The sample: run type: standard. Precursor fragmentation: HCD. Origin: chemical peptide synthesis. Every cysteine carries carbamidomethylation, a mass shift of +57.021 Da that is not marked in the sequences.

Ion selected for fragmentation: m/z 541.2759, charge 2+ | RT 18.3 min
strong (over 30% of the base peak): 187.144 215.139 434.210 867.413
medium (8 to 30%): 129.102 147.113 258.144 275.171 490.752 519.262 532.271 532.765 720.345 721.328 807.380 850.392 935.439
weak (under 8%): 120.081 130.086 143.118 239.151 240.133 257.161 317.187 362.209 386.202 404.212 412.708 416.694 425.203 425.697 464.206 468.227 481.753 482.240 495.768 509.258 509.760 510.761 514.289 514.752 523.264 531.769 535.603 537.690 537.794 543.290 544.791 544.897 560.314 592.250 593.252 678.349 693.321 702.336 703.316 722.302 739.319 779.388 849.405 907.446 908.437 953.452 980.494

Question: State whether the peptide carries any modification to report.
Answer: No, none.

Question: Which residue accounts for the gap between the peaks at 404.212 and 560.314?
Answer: The difference is 156.102, which corresponds to arginine (R), residue mass 156.101.

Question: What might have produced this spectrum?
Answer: TLFCREQK
Chance of being right: 99%

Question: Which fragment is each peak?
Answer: 867.413 y6, 187.144 a2, 434.210 y6^2+, 215.139 b2, 532.765 precursor-NH3^2+, 720.345 y5, 807.380 b6, 490.752 y7^2+, 532.271 precursor-H2O^2+, 935.439 b7, 275.171 y2, 850.392 y6-NH3, 147.113 y1, 129.102 y1-H2O, 258.144 y2-NH3, 257.161 y2-H2O, 560.314 y4, 120.081 imm F, 849.405 y6-H2O, 425.697 y6-NH3^2+, 362.209 b3, 703.316 y5-NH3, 130.086 y1-NH3, 779.388 a6, 425.203 y6-H2O^2+, 907.446 a7, 702.336 y5-H2O, 468.227 b7^2+, 482.240 y7-NH3^2+, 386.202 y3-H2O, 404.212 y3, 593.252 int. FCRE, 980.494 y7, 464.206 int. FCR, 543.290 y4-NH3

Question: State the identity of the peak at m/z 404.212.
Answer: The peak at m/z 404.212 is y3: the last 3 residues (EQK), charge 1+.